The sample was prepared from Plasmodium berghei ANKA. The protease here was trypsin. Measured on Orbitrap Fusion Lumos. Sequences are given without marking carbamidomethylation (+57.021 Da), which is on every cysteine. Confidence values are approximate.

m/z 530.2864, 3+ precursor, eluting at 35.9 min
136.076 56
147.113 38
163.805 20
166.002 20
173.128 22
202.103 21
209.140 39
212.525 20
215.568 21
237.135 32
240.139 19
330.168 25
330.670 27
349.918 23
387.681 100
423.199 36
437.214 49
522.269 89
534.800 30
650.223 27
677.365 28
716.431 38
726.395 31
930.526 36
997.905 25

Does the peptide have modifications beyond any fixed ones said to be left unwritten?
No.

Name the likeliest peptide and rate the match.
HVDAVHDVIEQAKK [0.99]

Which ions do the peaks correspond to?
y1 = 147.113; a2 = 209.140; b2 = 237.135; b6++ = 330.168; b7++ = 387.681; b4 = 423.199; b8++ = 437.214; b5 = 522.269; y6 = 716.431; y13++ = 726.395; y8 = 930.526